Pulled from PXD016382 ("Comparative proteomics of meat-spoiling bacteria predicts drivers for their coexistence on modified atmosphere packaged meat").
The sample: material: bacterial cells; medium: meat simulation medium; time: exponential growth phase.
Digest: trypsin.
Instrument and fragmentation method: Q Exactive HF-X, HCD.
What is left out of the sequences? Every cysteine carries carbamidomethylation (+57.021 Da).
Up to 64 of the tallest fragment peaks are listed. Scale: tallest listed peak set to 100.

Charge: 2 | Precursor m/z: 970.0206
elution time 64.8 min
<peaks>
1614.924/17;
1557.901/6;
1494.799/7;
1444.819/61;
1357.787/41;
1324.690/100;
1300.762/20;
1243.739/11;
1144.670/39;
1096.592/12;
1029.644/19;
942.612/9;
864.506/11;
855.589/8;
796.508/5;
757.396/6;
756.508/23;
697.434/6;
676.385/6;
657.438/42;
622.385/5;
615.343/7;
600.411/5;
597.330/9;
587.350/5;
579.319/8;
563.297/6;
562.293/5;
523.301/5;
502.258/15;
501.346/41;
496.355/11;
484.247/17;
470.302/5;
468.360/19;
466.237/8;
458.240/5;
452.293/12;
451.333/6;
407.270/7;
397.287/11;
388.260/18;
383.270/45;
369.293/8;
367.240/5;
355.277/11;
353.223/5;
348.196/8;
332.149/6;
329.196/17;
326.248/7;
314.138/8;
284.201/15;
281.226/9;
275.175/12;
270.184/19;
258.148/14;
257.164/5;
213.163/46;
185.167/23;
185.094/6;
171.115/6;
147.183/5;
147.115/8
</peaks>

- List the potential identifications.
    TTELGIPMPEIWLEPGR (0.99)

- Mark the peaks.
  1324.690 [y11] | 484.247 [b5-H2O] | 329.196 [y3] | 284.201 [internal-LGI] | 502.258 [b5] | 1096.592 [y9] | 597.330 [b6-H2O] | 314.138 [b3-H2O] | 1494.799 [y13] | 615.343 [b6] | 185.094 [b2-H2O] | 332.149 [b3] | 587.350 [a6] | 458.240 [y4]

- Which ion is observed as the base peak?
  m/z 1324.690 is y11: the last 11 residues (PMPEIWLEPGR), charge 1+.

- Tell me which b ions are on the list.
  b3, b5 and b6.